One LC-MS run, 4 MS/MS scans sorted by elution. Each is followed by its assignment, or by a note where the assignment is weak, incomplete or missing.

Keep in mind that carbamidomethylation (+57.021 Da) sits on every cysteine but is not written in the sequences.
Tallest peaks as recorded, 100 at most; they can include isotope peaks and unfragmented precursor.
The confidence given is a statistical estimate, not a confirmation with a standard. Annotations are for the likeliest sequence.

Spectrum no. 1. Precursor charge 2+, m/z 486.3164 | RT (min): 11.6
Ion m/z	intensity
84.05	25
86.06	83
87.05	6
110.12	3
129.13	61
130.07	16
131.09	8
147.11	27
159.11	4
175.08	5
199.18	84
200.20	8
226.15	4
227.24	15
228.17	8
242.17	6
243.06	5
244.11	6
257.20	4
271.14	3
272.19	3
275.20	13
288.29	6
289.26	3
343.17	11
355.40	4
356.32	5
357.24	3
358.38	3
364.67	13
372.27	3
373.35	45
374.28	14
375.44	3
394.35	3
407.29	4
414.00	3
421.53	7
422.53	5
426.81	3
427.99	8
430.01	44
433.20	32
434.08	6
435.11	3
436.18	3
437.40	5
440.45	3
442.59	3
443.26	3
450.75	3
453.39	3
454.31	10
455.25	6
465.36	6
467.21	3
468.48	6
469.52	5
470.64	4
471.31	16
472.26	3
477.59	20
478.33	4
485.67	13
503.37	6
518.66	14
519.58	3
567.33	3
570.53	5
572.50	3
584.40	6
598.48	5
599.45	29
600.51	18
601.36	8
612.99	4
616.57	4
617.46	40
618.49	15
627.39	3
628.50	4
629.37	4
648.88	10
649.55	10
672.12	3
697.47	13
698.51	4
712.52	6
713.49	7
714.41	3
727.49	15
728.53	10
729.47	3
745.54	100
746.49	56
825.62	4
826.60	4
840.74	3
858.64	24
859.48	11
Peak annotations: y1-H2O 129.13 | y1 147.11 | a2 199.18 | b2 227.24 | y2 275.20 | b3 355.40 | y3-H2O 356.32 | y6(2+) 373.35 | y7(2+) 430.01 | parent-H2O(2+) 477.59 | y4 503.37 | b5 598.48 | y5-H2O 599.45 | y5 617.46 | y5 isotope 618.49 | b6 697.47 | b6 isotope 698.51 | y6-H2O 727.49 | y6 745.54 | y6 isotope 746.49 | b7 825.62 | y7 858.64 | y7 isotope 859.48
Best hit: IIKNEVKK
P(correct): 0.95
Measured neutral mass: 970.618 Da; Residues whose order the peaks leave open: none

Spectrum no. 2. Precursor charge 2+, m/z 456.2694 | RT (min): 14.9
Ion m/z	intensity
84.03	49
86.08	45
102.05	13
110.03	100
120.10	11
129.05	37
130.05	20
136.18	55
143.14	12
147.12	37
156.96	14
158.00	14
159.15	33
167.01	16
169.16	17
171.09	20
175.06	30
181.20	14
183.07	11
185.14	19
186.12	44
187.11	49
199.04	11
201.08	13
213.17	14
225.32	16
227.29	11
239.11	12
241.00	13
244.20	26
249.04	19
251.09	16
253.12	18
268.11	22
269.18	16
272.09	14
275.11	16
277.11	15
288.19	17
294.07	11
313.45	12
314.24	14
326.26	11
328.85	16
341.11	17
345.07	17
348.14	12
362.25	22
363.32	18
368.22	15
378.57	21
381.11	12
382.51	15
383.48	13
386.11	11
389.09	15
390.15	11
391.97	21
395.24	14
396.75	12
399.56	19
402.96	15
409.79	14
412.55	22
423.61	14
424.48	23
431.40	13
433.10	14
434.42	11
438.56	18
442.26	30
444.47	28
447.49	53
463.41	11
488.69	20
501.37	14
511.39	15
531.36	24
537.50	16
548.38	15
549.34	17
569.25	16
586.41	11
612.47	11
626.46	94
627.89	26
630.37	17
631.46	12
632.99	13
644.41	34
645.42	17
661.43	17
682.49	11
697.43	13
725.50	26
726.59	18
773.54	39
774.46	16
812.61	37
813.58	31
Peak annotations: immonium L/I 86.08 | immonium H 110.03 | y1-H2O 129.05 | y1 147.12 | a2 159.15 | b2-H2O 169.16 | b2 187.11 | y2 275.11 | parent-H2O(2+) 447.49 | y4 511.39 | y5 612.47 | y6 725.50
Best hit: SVLTVHQK
P(correct): 0.80
Close rivals: something else, probability 0.20
Measured neutral mass: 910.524 Da

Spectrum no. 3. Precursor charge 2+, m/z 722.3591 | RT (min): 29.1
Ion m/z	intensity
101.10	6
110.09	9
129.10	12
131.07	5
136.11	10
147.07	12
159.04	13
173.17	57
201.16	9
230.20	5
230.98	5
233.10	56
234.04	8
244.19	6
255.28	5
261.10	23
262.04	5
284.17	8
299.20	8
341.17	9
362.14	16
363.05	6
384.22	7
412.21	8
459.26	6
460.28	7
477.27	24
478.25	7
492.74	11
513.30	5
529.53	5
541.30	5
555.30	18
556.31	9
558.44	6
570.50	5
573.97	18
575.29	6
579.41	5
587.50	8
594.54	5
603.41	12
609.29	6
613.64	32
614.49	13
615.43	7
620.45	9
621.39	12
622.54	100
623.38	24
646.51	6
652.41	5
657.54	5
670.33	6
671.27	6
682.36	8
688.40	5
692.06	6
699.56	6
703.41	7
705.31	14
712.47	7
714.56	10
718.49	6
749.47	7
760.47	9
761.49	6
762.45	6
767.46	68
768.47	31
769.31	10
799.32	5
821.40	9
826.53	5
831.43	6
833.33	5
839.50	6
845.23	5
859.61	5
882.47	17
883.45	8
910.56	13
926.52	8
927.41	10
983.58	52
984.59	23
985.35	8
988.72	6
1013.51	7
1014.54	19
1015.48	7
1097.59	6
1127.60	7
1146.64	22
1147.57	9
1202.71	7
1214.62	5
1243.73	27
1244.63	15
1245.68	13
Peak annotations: immonium H 110.09 | y1-H2O 129.10 | immonium Y 136.11 | y1 147.07 | a2 173.17 | b2 201.16 | y5 555.30 | y10(2+) 573.97 | y11-H2O(2+) 613.64 | y11(2+) 622.54 | y6-H2O 652.41 | y6 670.33 | y7-H2O 749.47 | y7 767.46 | y7 isotope 768.47 | y8 882.47 | y8 isotope 883.45 | y9 983.58 | y9 isotope 984.59 | b10 1097.59 | y10 1146.64 | y10 isotope 1147.57 | y11 1243.73 | y11 isotope 1244.63
Best hit: TVPYTDPDHASLK
P(correct): 0.98
Measured neutral mass: 1442.704 Da; Residues whose order the peaks leave open: T1-V2, H9-A10, S11-L12

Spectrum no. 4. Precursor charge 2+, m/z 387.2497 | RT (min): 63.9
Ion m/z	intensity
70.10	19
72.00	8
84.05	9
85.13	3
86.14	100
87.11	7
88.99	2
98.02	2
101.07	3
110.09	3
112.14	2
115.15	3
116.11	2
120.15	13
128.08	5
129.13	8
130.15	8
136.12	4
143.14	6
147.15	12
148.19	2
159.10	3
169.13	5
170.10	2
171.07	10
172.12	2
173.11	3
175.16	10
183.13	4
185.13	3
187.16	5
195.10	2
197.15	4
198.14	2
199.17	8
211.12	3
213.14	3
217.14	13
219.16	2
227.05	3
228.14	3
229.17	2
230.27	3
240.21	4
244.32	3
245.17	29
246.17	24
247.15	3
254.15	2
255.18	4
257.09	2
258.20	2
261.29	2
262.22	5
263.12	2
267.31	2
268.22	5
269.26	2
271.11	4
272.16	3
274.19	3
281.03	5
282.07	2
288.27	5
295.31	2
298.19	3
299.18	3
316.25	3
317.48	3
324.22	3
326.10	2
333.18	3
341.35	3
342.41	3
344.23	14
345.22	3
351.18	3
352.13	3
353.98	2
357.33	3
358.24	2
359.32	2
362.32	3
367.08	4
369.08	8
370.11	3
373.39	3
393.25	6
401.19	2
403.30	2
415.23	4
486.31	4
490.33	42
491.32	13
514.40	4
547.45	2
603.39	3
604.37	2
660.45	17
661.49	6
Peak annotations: immonium P 70.10 | immonium F 120.15 | y1-H2O 129.13 | a2 143.14 | y1 147.15 | b2 171.07 | y2 246.17 | y3 393.25 | y4 490.33 | y4 isotope 491.32 | y5 603.39 | y6 660.45 | y6 isotope 661.49
Best hit: LGLPFVK
P(correct): 0.95
Measured neutral mass: 772.485 Da; Residues whose order the peaks leave open: none

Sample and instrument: For digestion, trypsin was used. Instrument for these spectra: Orbitrap Eclipse. Fragments were measured at unit resolution, so match them within 0.5 m/z.